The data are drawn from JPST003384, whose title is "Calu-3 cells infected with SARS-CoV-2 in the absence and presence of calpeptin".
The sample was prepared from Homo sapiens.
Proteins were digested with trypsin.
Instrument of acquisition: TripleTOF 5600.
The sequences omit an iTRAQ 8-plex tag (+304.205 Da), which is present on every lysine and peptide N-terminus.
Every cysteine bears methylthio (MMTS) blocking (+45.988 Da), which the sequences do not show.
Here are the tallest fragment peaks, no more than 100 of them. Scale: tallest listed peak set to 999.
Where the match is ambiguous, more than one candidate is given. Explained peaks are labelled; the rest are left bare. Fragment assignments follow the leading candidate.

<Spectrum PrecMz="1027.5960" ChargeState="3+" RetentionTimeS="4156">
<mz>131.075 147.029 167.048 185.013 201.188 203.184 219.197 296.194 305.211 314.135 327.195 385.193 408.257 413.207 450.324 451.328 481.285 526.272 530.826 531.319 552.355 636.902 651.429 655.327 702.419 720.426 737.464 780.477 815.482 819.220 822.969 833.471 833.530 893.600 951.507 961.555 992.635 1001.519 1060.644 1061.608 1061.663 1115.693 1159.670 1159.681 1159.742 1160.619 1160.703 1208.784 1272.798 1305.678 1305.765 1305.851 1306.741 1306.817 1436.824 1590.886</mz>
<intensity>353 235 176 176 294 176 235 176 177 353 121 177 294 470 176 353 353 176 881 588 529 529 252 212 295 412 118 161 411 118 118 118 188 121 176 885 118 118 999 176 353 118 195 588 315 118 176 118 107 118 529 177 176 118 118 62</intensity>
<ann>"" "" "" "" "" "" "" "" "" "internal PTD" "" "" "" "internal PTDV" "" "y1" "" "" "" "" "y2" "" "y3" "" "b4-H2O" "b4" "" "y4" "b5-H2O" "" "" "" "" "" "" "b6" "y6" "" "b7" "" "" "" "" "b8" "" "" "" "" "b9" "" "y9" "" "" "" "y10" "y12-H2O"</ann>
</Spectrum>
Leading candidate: LNTSIQVVLLSATMPTDVLEVTK, high, 99%
Molecular formula: C123[13C]14H238N32[15N]2O42S; Matched intensity: 43%; Cleavages seen: 12 of 22; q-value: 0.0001; Protein's organism: Homo sapiens; Observed mass: 3079.766 Da; Residues the ladder does not order: L1-S4, I5-Q6, L10-T13, P15-D17, V18-L19